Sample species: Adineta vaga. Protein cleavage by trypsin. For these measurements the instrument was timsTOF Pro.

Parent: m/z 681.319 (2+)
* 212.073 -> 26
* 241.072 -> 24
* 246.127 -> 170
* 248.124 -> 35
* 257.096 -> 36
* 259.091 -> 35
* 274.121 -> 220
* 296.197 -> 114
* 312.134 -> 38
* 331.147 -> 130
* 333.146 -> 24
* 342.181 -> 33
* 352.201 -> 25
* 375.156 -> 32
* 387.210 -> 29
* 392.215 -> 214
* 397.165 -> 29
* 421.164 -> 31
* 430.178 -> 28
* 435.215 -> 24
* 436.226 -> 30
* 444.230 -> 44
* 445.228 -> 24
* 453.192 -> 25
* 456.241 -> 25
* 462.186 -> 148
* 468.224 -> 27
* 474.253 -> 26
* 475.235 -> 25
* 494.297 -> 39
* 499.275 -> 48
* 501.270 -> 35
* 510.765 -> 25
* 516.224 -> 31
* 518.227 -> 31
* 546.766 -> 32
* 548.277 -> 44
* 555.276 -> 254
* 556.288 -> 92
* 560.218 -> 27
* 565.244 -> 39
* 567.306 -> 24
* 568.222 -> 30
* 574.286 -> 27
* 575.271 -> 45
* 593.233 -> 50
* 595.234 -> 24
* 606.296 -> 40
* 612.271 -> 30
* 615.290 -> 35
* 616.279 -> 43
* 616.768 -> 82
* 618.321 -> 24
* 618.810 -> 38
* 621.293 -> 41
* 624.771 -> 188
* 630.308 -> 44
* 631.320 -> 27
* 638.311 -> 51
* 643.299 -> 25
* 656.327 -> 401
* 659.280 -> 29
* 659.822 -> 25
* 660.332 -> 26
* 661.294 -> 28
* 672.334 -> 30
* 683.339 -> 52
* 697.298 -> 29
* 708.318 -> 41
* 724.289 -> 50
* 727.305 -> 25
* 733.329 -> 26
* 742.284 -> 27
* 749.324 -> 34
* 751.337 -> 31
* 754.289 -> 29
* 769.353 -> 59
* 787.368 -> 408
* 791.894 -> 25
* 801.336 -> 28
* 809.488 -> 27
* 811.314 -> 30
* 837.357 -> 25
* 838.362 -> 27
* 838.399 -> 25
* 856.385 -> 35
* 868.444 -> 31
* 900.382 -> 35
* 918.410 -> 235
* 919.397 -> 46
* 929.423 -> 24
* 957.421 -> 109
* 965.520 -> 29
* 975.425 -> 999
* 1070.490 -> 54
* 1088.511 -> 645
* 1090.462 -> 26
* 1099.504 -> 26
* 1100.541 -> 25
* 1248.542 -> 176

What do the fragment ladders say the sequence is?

Precursor (2+) at m/z 681.319: neutral mass 1360.623 Da.

y series, read from the C-terminus, starting from water plus a proton (19.018):
y? 392.215: +373.197 = residues left unassigned
y? 555.276: +163.061 = Y
y? 656.327: +101.051 = T
y? 787.368: +131.041 = M
y? 918.410: +131.042 = M
y? 975.425: +57.015 = G
y? 1088.511: +113.086 = L/I
y? 1248.542: +160.031 = C(+57.02)
MH+ exceeds the last y ion by 113.09, corresponding to L/I

We read the b series from the N-terminus, starting from a proton (1.007):
b2 274.121: +273.114 = maybe C(+57.02) + L/I, or S + W; order not shown
b3 387.210: +113.089 = L/I
b4 444.230: +57.020 = G
b5 575.271: +131.041 = M

So far the sequence reads LC[+57.0215]LGMMTY[373.197], with masses in place of the unread parts. Mass does not tell L from I, so L stands for either.

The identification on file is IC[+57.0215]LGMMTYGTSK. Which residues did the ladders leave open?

Gap 373.197 -> GTSK (373.196)
Calculated mass 1360.619 Da; observed 1360.623 Da.

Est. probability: 0.99
Peak labels: 975.425 y9+; 1088.511 y10+; 787.368 y7+; 656.327 y6+; 555.276 y5+; 918.410 y8+; 274.121 b2+; 392.215 y4+; 624.771 y11++; 1248.542 y11+; 246.127 a2+; 462.186 C[+57.0215]LGM internal; 331.147 C[+57.0215]LG internal; 957.421 y9-H2O+; 769.353 y7-H2O+; 1070.490 y10-H2O+; 638.311 y6-H2O+; 575.271 b5+; 444.230 b4+; 900.382 y8-H2O+; 387.210 b3+